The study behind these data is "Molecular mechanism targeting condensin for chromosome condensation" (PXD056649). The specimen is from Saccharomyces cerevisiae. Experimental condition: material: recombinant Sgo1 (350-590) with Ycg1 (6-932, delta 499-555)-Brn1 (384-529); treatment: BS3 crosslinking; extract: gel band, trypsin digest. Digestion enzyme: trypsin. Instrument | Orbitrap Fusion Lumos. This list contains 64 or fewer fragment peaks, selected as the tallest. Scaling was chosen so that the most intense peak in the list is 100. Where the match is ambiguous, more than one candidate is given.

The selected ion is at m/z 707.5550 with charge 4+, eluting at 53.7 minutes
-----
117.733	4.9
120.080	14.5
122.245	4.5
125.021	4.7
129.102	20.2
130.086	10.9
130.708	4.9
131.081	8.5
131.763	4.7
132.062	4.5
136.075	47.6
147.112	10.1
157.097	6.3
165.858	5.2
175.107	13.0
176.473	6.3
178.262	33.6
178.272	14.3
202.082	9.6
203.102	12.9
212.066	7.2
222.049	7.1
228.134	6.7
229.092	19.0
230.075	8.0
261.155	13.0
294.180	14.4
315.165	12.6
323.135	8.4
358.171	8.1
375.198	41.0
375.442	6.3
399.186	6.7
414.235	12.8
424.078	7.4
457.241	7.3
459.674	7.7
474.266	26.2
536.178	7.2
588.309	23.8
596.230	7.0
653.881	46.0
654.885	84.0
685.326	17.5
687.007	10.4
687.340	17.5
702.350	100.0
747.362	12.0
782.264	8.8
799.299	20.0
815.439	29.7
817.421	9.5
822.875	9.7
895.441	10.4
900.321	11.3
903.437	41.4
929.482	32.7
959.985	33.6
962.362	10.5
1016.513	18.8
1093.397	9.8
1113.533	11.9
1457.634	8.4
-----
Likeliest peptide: GTSNNNNNYNNFDNNNSNINNVNNK
How sure: 0.90
Runners-up: none in contention
PTMs: none; Molecular formula: C111H167N41O47; Backbone bonds with an ion: 9 of 24; Observed mass: 2826.191 Da
Peak labels:
- y1, 147.112
- y2, 261.155
- y2²⁺, 131.081
- y3, 375.198
- y4, 474.266
- y5, 588.309
- y6, 702.350
- y7, 815.439
- y8, 929.482
- y9, 1016.513
- y1-H2O, 129.102
- y1-NH3, 130.086
- y3-NH3, 358.171
- y4-NH3, 457.241
- y6-NH3, 685.326
- y10-NH3, 1113.533
- b8-NH3, 799.299
- b9-NH3, 962.362
- internal-SN, 202.082
- internal-NI, 228.134
- internal-NN, 229.092
- internal-DN, 230.075
- internal-SNI, 315.165
- F immonium, 120.080
- Y immonium, 136.075